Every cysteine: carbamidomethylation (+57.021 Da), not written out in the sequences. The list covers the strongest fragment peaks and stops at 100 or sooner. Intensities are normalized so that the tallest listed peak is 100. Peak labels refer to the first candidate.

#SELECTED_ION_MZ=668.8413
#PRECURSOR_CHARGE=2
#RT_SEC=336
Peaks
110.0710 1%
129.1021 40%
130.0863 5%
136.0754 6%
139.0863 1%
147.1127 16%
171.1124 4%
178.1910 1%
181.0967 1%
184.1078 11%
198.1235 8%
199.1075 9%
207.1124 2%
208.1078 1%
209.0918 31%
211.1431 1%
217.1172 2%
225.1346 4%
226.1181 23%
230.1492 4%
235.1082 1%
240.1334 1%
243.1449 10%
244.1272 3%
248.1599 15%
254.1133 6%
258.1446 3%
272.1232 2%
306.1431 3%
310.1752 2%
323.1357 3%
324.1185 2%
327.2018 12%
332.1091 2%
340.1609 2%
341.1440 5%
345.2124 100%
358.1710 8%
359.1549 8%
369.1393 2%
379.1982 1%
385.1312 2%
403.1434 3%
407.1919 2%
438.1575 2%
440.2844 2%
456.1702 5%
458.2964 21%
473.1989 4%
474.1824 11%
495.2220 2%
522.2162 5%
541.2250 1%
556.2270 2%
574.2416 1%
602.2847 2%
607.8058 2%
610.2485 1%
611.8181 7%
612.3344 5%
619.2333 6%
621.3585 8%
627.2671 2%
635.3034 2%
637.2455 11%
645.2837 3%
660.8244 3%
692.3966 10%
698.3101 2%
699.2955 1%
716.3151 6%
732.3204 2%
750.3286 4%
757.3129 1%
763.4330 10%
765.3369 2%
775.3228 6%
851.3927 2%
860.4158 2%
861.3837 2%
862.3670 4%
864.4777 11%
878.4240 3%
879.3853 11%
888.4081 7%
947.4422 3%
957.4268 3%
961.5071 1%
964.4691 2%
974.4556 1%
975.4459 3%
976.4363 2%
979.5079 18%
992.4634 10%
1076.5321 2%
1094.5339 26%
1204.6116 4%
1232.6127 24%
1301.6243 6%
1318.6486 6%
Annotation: y1 = 147.11; y2 = 248.16; y3 = 345.21; y4 = 458.30; y5 = 621.36; y6 = 692.40; y7 = 763.43; y8 = 864.48; y9 = 979.51; y10 = 1094.53; y11++ = 611.82; b2 = 243.14; b3 = 358.17; b4 = 473.20; b5 = 574.24; b6 = 645.28; b7 = 716.32; b8 = 879.39; b9 = 992.46; y1-H2O = 129.10; y1-NH3 = 130.09; y2-H2O = 230.15; y3-H2O = 327.20; y4-H2O = 440.28; y10-H2O = 1076.53; y11-H2O = 1204.61; b2-H2O = 225.13; b2-NH3 = 226.12; b3-H2O = 340.16; b3-NH3 = 341.14; b4-NH3 = 456.17; b6-H2O = 627.27; b7-H2O = 698.31; b7-NH3 = 699.30; b9-H2O = 974.46; b9-NH3 = 975.45; a8 = 851.39; a9 = 964.47; int. PT-CO = 171.11; int. PT-H2O = 181.10; int. PT = 199.11; int. AY-CO = 207.11; int. LP = 211.14; int. AY = 235.11; int. KD = 244.13; int. AAY = 306.14; int. DDT = 332.11; int. KDD = 359.15; int. DDTA = 403.14; int. TAAY = 407.19; imm Y = 136.08
Suggested sequence: NKDDTAAYLPTK (prob. 0.99)
Mods: none; Calculated monoisotopic mass: 1335.6670 Da; Precursor mass error: +0.7 ppm; Backbone bonds with an ion: 11 of 11; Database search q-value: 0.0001

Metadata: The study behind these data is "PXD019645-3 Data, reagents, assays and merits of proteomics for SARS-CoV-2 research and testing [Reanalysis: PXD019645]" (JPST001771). Sample conditions: material: cells. Proteins were cut into peptides with trypsin. Which instrument? Orbitrap Fusion Lumos.